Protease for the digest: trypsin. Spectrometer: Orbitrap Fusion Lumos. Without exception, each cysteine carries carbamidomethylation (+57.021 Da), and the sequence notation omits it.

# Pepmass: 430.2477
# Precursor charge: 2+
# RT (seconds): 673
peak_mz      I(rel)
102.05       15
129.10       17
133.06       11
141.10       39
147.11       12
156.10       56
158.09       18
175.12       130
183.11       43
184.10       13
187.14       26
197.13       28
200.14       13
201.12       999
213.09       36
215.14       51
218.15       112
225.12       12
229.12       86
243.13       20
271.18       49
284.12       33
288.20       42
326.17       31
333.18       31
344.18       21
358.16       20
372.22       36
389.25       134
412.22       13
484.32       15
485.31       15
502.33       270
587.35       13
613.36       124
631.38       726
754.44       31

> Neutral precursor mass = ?
858.481 Da, obtained as 2 × (m/z − 1.00728).

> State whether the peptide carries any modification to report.
No reportable modification.

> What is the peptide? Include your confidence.
DIELTLR - 0.99

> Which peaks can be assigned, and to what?
201.12 (a2) | 631.38 (y5) | 502.33 (y4) | 389.25 (y3) | 175.12 (y1) | 613.36 (y5-H2O) | 229.12 (b2) | 215.14 (internal LT) | 271.18 (y2-NH3) | 288.20 (y2) | 372.22 (y3-NH3) | 326.17 (internal ELT-H2O) | 197.13 (internal LT-H2O) | 187.14 (internal LT-CO) | 344.18 (internal ELT) | 358.16 (b3) | 243.13 (internal IE) | 158.09 (y1-NH3) | 484.32 (y4-H2O) | 102.05 (imm. E) | 485.31 (y4-NH3) | 225.12 (internal IE-H2O)